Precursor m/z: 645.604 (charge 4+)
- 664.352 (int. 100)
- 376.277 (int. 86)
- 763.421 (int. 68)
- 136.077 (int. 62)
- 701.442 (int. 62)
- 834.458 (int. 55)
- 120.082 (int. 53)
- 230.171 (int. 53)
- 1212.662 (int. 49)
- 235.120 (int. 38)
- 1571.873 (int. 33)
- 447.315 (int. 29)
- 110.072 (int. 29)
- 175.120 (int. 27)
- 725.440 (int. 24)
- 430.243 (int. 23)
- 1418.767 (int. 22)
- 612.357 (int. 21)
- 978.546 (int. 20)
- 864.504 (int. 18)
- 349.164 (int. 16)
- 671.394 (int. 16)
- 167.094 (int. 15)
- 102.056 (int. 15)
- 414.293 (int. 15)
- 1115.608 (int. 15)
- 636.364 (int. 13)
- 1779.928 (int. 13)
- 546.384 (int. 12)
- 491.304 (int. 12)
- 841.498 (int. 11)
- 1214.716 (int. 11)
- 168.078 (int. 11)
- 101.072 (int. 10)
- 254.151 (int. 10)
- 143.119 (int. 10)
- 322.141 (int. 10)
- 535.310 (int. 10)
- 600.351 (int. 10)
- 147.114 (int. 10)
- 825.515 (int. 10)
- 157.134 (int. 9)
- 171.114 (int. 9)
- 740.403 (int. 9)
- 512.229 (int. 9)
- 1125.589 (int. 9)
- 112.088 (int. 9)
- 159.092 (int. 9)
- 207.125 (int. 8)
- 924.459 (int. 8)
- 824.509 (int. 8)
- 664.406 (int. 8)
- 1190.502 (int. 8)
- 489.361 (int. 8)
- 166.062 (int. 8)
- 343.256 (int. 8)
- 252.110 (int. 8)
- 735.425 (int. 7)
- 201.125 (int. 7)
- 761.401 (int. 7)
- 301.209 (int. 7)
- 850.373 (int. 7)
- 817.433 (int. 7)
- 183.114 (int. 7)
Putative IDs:
- [+229.1629]-TFGEVALSAYVPHNYPLDK[+229.1629], 0.99
Cleavages seen: 11 of 18; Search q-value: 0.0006; Source protein: Aerobic-type carbon monoxide dehydrogenase homolog, large subunit (coxL1, Q0KEI3)
Assignments: E immonium (102.056), H immonium (110.072), F immonium (120.082), Y immonium (136.077), int(VA-CO) (143.119), int(VA) (171.114), int(LS-H2O) (183.114), int(LS) (201.125), int(PH-CO) (207.125), cleaved tag (230.171), int(PH) (235.120), int(HN) (252.110), int(SAY) (322.141), int(PHN) (349.164), y1 (376.277), y2 (491.304), int(PHNY) (512.229), b3 (535.310), b4 (664.352), y4 (701.442), a5 (735.425), b5 (763.421), b6 (834.458), y5 (864.504), y6 (978.546), y7 (1115.608), y8 (1212.662)

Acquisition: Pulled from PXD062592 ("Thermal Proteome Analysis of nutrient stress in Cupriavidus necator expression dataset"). The sample derives from Cupriavidus necator H16. Protease: trypsin. Measured on Q Exactive. These are deconvoluted peaks, so an ion of higher charge, the precursor included, can appear at its 1+ m/z.